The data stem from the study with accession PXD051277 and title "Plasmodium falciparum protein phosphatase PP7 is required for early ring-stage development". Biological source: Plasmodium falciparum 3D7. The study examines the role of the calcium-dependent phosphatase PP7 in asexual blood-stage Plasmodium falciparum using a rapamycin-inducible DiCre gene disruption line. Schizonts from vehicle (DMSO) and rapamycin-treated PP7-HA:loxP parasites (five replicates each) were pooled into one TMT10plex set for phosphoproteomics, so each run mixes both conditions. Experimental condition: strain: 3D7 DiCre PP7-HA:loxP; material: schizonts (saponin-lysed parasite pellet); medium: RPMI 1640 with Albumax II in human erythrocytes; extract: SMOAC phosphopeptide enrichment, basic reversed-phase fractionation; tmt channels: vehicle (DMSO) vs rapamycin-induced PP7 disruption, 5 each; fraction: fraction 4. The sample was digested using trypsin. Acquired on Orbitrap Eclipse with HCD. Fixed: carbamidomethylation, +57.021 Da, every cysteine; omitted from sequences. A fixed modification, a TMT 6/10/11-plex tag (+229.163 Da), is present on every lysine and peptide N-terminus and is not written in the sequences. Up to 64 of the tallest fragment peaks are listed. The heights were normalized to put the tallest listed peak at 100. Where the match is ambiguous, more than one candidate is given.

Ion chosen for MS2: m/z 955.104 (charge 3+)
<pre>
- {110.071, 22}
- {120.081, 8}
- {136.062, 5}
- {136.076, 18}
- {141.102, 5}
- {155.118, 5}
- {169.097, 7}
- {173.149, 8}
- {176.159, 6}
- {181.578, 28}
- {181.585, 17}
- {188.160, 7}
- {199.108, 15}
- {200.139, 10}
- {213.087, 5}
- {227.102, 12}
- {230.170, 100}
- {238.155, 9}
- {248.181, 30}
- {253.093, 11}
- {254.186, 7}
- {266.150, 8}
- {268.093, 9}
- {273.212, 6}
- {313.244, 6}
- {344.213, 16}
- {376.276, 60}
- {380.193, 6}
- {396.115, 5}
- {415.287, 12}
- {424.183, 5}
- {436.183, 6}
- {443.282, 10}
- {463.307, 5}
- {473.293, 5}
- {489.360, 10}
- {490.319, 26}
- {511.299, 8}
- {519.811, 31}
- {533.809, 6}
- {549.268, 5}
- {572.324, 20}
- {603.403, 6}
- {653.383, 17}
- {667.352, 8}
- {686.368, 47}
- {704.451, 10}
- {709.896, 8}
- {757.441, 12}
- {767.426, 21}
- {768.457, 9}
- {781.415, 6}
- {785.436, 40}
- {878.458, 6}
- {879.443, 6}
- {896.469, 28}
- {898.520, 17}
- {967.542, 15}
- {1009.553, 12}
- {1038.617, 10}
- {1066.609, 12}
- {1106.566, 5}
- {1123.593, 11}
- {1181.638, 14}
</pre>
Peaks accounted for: {"136.076": "immonium Y", "230.170": "whole tag", "344.213": "b1", "376.276": "y1", "396.115": "VDT[Phospho] internal", "415.287": "a2", "443.282": "b2", "473.293": "y2-17", "490.319": "y2", "572.324": "b3", "653.383": "y3", "686.368": "b4", "757.441": "a5", "767.426": "y4", "785.436": "b5", "878.458": "y5-18", "879.443": "y5-17", "896.469": "y5", "898.520": "b6", "967.542": "b7-98", "1009.553": "y6", "1066.609": "b8-98", "1106.566": "y7-17", "1123.593": "y7", "1181.638": "b9-98"}
First choice: NVENVIS[Phospho]VDT[Phospho]S[Phospho]INIENYNK - 98%
Calculated monoisotopic mass: 2862.2896 Da | Intensity explained: 58% | Bond coverage: 13 of 18 | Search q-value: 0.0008 | Source protein: Uncharacterized protein (PF3D7_0504800, C0H4C4) | Precursor neutral mass: 2862.290 Da